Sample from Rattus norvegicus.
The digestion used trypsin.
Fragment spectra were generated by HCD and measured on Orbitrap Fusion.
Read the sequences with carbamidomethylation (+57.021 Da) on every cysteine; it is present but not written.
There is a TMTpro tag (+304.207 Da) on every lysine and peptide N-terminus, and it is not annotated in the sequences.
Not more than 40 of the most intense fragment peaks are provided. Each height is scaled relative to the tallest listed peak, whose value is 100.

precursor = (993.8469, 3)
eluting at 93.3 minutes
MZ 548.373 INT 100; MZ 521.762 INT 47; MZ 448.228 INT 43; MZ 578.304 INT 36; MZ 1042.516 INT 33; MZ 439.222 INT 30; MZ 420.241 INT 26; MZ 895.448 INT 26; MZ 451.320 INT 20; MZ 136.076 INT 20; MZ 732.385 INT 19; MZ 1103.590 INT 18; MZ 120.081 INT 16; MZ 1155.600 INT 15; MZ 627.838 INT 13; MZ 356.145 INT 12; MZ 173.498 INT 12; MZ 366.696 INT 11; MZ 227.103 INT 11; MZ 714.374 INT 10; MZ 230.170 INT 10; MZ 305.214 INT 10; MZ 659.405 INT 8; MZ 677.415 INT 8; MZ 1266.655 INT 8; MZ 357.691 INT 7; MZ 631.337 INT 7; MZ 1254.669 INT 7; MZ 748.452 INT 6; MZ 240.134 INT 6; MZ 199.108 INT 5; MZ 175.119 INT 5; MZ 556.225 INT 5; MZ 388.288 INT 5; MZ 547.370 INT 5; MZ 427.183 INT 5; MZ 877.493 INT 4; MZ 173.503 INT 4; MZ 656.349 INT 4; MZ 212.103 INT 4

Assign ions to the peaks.
ion	m/z
y1	451.320
y2	548.373
y3	677.415
y4	748.452
y5	877.493
y7	1103.590
y8	1266.655
b1	420.241
b3	631.337
b4	732.385
b5	895.448
b6	1042.516
b7	1155.600
b8	1254.669
y3-H2O	659.405
b4-H2O	714.374
int PE-CO	199.108
int PN	212.103
int PE	227.103
int PEE	356.145
int PEEA	427.183
int PEEAE	556.225
imm(F)	120.081
imm(Y)	136.076
intact tag	305.214

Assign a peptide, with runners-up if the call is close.
DPNTYFIVGTAMVYPEEAEPK
Conf.: confident
Next best: none found

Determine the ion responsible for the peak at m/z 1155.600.
The ion b7 gives the peak at m/z 1155.600; it corresponds to the first 7 residues (DPNTYFI), charge 1+.

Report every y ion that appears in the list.
y1, y2, y3, y4, y5, y7 and y8.